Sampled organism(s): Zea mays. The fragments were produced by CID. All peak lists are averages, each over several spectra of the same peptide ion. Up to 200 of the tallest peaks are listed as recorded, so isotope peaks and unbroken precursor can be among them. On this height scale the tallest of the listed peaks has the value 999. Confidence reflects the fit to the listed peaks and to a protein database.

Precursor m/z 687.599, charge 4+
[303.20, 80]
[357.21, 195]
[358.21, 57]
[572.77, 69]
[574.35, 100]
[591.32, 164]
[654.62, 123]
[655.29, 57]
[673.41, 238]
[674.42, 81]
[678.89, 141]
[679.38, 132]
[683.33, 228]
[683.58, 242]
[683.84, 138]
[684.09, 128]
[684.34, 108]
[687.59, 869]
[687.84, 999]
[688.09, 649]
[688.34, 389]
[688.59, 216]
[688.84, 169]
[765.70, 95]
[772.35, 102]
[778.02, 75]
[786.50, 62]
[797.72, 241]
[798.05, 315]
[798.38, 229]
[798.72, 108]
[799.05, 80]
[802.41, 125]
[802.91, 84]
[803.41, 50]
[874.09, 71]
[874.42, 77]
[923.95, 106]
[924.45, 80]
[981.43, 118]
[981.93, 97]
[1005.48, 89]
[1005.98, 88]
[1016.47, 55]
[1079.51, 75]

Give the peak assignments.
687.84 = precursor^4+ 13C, 687.59 = precursor^4+, 688.09 = precursor^4+ 13C2, 688.34 = precursor^4+ 13C3, 798.05 = y21^3+ 13C, 683.58 = precursor-NH3^4+ 13C, 797.72 = y21^3+, 673.41 = y7, 798.38 = y21^3+ 13C2, 683.33 = precursor-NH3^4+, 357.21 = b3, 591.32 = b5, 678.89 = y13^2+, 683.84 = precursor-NH3^4+ 13C2, 679.38 = y13^2+ 13C, 684.09 = precursor-NH3^4+ 13C3, 802.41 = y15^2+, 654.62 = b16^3+, 981.43 = b16^2+, 798.72 = y21^3+ 13C3, 684.34 = int PHAQHI, 923.95 = y17^2+, 574.35 = y6, 981.93 = b16^2+ 13C, 1005.48 = y18^2+, 1005.98 = y18^2+ 13C, 802.91 = y15^2+ 13C, 674.42 = y7 13C, 924.45 = y17^2+ 13C, 303.20 = y3, 778.02 = b20^3+, 572.77 = b9^2+, 786.50 = y8, 358.21 = b3 13C, 1016.47 = b8, 803.41 = y15^2+ 13C2

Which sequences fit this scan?
KLDPHFYDQSC[+57.0215]PHAQHIVASIVGK (0.99)

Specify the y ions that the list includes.
y3, y6, y7, y8, y13, y15, y17, y18 and y21.

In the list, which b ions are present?
b3, b5, b8, b9, b16 and b20.

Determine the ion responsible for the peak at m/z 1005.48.
The peak at m/z 1005.48 is y18^2+: the last 18 residues (YDQSCPHAQHIVASIVGK), charge 2+.